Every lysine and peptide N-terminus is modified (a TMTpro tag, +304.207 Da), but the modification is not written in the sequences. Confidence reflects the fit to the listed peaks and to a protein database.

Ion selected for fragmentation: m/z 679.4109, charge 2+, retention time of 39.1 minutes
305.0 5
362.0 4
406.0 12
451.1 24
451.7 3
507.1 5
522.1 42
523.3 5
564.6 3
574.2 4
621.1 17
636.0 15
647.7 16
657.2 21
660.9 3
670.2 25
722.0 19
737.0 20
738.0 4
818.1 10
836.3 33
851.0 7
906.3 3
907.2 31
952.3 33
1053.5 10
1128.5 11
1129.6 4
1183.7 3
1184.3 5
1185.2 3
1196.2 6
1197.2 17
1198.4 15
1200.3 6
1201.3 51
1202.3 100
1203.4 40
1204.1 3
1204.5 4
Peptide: TTETVAK
Est. probability: 0.98
Calculated monoisotopic mass: 1356.8110 Da
Explained intensity: 45%
Bonds covered: 6 of 6
Protein match: Transcription factor 1 (TF1, P04445)
Position in protein: 32-38
Species: Bacillus phage
Neutral mass: 1356.807 Da
Order taken from the database: none
Fragment assignments: b1 at 406.0, y1 at 451.1, b2 at 507.1, y2 at 522.1, y3 at 621.1, b3 at 636.0, precursor-H2O 2+ at 670.2, y4 at 722.0, b4 at 737.0, b4 isotope at 738.0, b5-H2O at 818.1, b5 at 836.3, b6 at 907.2, y6 at 952.3

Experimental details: Origin (species): Bacillus phage SPO1. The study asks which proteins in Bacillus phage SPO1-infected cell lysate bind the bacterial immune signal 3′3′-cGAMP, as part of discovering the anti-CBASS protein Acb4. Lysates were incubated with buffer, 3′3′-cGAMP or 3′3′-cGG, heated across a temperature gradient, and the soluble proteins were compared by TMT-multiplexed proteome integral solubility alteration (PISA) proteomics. Conditions of this sample: material: phage-infected cell lysate; extract: soluble protein after heat treatment (PISA); multiplexed conditions: buffer control, 3′3′-cGAMP 200 µM, 3′3′-cGG 200 µM; heat gradient 48–58 °C. The proteins underwent trypsin digestion. Instrument = Orbitrap Eclipse; fragmentation = CID. MS2 resolution: low (0.5 m/z tolerance).